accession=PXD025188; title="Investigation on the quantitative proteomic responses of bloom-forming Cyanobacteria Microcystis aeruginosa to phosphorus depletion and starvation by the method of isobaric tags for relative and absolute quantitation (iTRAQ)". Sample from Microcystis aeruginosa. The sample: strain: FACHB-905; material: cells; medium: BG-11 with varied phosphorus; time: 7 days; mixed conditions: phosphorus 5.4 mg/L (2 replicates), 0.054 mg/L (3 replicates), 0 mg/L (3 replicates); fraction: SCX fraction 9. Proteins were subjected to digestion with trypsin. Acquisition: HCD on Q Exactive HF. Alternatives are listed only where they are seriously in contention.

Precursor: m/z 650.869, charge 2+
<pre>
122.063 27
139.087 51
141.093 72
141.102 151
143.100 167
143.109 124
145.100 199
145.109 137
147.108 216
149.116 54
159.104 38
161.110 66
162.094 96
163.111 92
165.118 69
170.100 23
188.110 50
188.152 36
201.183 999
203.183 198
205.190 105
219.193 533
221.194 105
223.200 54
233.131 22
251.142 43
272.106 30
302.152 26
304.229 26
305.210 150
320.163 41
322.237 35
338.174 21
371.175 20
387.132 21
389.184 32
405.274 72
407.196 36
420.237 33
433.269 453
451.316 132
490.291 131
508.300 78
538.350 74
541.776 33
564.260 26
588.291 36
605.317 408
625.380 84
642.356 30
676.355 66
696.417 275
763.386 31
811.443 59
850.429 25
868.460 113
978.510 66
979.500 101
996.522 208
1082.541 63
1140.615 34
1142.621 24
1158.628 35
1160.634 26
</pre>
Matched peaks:
- 305.210: cleaved tag
- 405.274: a(1)
- 433.269: b(1)
- 451.316: y(1)
- 490.291: b(2)
- 538.350: y(2)
- 588.291: b(3)-NH3
- 605.317: b(3)
- 625.380: y(3)
- 642.356: p-NH3++
- 676.355: b(4)
- 696.417: y(4)
- 763.386: b(5)
- 811.443: y(5)
- 868.460: y(6)
Proposed peptide: [iTRAQ8plex]-QGN[Deamidated]ASSK[iTRAQ8plex]
Assignment confidence: very strong
Formula: C40[13C]14H93N15[15N]2O19 | Theoretical neutral mass: 1299.7244 Da | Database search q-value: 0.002 | Source protein: Large ribosomal subunit protein uL4 (rplD, B0JI02) | Neutral mass: 1299.723 Da | Residues the ladder does not order: none